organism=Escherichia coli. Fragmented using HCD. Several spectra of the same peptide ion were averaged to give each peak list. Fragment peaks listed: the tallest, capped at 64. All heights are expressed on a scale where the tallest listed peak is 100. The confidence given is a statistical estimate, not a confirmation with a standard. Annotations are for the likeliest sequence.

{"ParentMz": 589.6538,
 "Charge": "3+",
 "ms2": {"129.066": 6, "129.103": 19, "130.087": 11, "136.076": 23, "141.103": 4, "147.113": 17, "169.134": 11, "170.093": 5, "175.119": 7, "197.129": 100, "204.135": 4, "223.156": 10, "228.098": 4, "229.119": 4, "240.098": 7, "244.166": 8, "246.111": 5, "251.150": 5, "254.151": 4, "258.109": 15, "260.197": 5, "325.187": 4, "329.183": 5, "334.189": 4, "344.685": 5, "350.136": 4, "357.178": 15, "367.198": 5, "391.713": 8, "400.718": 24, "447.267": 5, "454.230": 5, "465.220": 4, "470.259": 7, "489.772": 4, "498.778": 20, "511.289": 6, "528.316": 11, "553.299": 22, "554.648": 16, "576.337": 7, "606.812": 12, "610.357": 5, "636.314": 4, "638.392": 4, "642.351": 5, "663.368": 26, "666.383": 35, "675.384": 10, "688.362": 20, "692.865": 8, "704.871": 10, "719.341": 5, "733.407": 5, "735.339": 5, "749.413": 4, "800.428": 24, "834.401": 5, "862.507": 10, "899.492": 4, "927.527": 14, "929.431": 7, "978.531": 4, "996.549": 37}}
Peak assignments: y1-H2O = 129.103, y1-NH3 = 130.087, y1 = 147.113, internal GAE-H2O = 240.098, internal GAE = 258.109, y2 = 260.197, internal PVH = 334.189, internal GAEV = 357.178, y8-H2O++ = 391.713, y8++ = 400.718, internal IPVH = 447.267, y14+++ = 470.259, y10-H2O++ = 489.772, y10++ = 498.778, y6 = 576.337, y7 = 663.368, y15++ = 733.407, y8 = 800.428, y9 = 899.492, y10-H2O = 978.531, y10 = 996.549
Best match: LM[Carbamidomethyl]GAEVIPVHSGSATLK (0.60); else [Carbamidomethyl]-LMGAEVIPVHSGSATLK (0.35)
Localization is not certain.
Protein's organism: Escherichia coli